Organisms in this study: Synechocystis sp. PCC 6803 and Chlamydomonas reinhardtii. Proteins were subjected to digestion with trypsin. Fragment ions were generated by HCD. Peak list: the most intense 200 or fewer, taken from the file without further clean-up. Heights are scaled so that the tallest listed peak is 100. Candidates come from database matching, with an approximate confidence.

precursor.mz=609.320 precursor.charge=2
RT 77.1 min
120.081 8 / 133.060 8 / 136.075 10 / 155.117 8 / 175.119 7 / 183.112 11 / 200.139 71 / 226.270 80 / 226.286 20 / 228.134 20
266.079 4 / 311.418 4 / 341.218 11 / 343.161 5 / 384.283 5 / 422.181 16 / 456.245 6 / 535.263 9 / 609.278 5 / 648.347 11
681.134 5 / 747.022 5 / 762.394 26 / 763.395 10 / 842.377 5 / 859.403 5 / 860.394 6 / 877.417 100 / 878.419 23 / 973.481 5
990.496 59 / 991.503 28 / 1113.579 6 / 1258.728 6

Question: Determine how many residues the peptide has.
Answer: The peptide is 10 residues long.

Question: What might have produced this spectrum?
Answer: NLLN(deam)NLIC(cam)SR, near certain, 98%

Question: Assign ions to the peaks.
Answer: 175.119 y1, 422.181 y3, 535.263 y4, 648.347 y5, 762.394 y6, 877.417 y7, 990.496 y8, 228.134 b2, 341.218 b3, 456.245 b4, 859.403 y7-H2O, 860.394 y7-NH3, 973.481 y8-NH3, 200.139 a2, 343.161 int(LN(deam)N), 763.395 y6 13C, 878.419 y7 13C, 991.503 y8 13C

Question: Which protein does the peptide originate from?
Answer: Small ribosomal subunit protein uS2c (rps2, A0A218N8X3, Chlamydomonas reinhardtii), residues 561 to 570.

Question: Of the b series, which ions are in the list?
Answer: b2, b3 and b4.

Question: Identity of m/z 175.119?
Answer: That's y1 at m/z 175.119, in other words the last residue (R), charge 1+.

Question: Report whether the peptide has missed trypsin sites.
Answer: None present.